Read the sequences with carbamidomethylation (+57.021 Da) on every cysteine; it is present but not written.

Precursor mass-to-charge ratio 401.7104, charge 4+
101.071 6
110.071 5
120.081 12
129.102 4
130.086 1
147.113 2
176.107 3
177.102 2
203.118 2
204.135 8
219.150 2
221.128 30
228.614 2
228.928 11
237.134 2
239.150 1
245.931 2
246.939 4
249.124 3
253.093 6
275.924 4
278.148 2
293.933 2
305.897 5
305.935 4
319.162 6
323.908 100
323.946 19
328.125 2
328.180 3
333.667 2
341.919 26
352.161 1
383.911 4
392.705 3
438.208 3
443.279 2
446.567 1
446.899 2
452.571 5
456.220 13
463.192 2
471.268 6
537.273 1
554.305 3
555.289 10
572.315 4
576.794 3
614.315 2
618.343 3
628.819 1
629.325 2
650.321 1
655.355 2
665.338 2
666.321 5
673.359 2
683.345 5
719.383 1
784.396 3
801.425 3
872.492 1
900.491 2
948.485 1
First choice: TFVRSQTTQVHDGK, firm, 99%
Modifications: none; Elemental formula: C68H110N22O23; Mass error: +0.7 ppm; Matched intensity: 38%; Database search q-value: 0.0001; Residues the ladder does not order: T1-F2, R4-Q6
Fragment assignments:
101.071 6 imm(Q)
110.071 5 imm(H)
120.081 12 imm(F)
129.102 4 y(1)-H2O+
130.086 1 y(1)-NH3+
147.113 2 y(1)+
176.107 3 ?
177.102 2 ?
203.118 2 ?
204.135 8 y(2)+
219.150 2 ?
221.128 30 a(2)+
228.614 2 y(4)++
228.928 11 ?
237.134 2 ?
239.150 1 ?
245.931 2 ?
246.939 4 ?
249.124 3 b(2)+
253.093 6 ?
275.924 4 ?
278.148 2 y(5)++
293.933 2 ?
305.897 5 ?
305.935 4 ?
319.162 6 y(3)+
323.908 100 ?
323.946 19 ?
328.125 2 ?
328.180 3 ?
333.667 2 y(6)-NH3++
341.919 26 ?
352.161 1 int VHD
383.911 4 ?
392.705 3 y(7)++
438.208 3 y(4)-H2O+
443.279 2 ?
446.567 1 ?
446.899 2 ?
452.571 5 y(12)+++
456.220 13 y(4)+
463.192 2 ?
471.268 6 int VRSQ
537.273 1 y(5)-H2O+
554.305 3 ?
555.289 10 y(5)+
572.315 4 ?
576.794 3 ?
614.315 2 ?
618.343 3 ?
628.819 1 y(11)++
629.325 2 y(11)++ iso1
650.321 1 ?
655.355 2 ?
665.338 2 y(6)-H2O+
666.321 5 y(6)-NH3+
673.359 2 ?
683.345 5 y(6)+
719.383 1 b(6)+
784.396 3 y(7)+
801.425 3 ?
872.492 1 ?
900.491 2 ?
948.485 1 ?

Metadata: Sample details: run type: standard; material: synthetic tryptic peptide pool. Spectra were recorded on Orbitrap Fusion ETD using HCD fragmentation. These are synthetic peptides, not a digest.